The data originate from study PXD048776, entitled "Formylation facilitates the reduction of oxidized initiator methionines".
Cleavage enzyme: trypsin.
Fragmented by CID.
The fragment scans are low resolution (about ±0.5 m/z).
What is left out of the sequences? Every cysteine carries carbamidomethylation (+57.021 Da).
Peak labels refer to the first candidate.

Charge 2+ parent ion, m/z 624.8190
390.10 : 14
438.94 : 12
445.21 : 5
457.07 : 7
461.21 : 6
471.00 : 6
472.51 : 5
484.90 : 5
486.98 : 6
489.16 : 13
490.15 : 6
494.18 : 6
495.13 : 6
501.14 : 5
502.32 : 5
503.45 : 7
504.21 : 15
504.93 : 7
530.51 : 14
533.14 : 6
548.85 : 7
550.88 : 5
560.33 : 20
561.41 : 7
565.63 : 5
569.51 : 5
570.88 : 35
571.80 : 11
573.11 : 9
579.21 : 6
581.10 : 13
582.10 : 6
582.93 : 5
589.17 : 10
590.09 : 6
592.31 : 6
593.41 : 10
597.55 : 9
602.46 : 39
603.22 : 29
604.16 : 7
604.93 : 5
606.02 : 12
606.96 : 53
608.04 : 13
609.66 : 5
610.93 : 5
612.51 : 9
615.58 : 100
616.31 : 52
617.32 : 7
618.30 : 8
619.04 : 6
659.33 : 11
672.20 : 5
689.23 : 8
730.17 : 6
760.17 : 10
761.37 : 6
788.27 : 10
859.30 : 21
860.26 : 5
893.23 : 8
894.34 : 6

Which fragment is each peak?
mz,ion
489.16,y4
560.33,y5
659.33,y6
788.27,y7
461.21,b5
689.23,b7
760.17,b8
573.11,b6-NH3
672.20,b7-NH3
390.10,b4 or y3
859.30,b9 or y8
615.58,prec-H2O(2+)
561.41,y5 isotope
761.37,b8 isotope

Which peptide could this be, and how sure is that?
GANFAEVAVNTR
Match confidence: 0.99

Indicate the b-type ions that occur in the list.
b5, b7 and b8.

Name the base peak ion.
It is prec-H2O(2+) at m/z 615.58: the whole peptide after loss of water.

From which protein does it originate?
Probable hypoxanthine oxidase XdhD (xdhD, Q8XD64), residues 813 to 824.

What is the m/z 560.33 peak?
That peak, m/z 560.33, is y5: the last 5 residues (AVNTR), charge 1+.